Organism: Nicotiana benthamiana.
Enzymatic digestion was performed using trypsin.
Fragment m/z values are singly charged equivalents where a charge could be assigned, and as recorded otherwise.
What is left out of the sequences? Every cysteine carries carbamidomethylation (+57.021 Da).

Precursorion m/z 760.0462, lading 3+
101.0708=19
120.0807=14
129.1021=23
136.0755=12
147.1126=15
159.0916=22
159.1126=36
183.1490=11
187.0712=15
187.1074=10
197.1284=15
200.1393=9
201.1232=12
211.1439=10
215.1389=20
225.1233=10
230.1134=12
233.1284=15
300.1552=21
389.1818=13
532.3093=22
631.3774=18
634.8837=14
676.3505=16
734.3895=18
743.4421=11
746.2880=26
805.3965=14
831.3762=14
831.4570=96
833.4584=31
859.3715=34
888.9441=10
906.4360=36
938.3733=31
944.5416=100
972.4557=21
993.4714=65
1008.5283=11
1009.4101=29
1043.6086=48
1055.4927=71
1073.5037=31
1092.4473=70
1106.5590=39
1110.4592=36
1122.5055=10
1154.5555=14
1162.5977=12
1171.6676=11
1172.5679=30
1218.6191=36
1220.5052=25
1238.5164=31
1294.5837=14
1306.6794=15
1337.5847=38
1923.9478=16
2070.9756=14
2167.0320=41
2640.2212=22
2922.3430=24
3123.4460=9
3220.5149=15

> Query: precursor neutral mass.
Take the m/z, subtract 1.00728, multiply what remains by 3, and you get 2277.117 Da.

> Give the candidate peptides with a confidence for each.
{"ADRDQCIITVISTESVDDLK": "99%"}

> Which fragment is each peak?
{"101.0708": "imm(Q)", "129.1021": "y1-H2O", "147.1126": "y1", "187.0712": "b2", "676.3505": "y6", "746.2880": "b6", "805.3965": "y7", "831.3762": "a7", "859.3715": "b7", "906.4360": "y8", "972.4557": "b8", "993.4714": "y9", "1055.4927": "b9-H2O", "1073.5037": "b9", "1106.5590": "y10", "1154.5555": "b10-H2O", "1172.5679": "b10", "1306.6794": "y12"}

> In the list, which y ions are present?
y1, y6, y7, y8, y9, y10 and y12.